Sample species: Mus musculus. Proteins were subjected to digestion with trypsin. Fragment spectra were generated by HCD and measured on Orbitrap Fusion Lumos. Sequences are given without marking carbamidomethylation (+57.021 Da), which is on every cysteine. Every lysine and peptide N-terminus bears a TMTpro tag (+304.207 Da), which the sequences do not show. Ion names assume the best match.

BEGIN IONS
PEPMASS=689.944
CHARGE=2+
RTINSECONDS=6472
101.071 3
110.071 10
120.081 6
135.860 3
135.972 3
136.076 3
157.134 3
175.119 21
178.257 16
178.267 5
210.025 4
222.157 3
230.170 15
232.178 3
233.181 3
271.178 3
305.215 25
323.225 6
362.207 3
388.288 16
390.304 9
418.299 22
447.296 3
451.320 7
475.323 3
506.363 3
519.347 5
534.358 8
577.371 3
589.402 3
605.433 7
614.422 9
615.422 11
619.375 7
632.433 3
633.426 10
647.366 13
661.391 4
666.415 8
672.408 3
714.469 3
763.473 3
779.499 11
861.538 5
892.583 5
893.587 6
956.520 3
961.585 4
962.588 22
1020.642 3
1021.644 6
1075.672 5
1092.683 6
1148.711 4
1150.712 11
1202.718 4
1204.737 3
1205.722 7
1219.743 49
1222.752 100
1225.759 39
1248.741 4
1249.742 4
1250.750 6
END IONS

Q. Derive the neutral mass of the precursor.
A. It is 1377.873 Da, since (m/z − 1.00728) × 2 gives that value.

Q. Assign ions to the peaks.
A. y1 +R = 175.119, y8 = 961.585, b1 +I = 418.299, b2 +T = 519.347, b3 +F = 666.415, b4 +L = 779.499, b5 +L = 892.583, b6 +Q = 1020.642, y2-NH3 = 271.178, a1 = 390.304, imm. Q = 101.071, imm. F = 120.081, intact tag = 305.215

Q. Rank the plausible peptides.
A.
  ITFLLQAIR (very high, 99%)

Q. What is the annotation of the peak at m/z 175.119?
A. mz=175.119; ion=y1; description=the last residue (R), charge 1+

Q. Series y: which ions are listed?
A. y1 and y8.

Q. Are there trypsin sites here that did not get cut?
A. Zero missed sites.

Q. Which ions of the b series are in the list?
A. b1, b2, b3, b4, b5 and b6.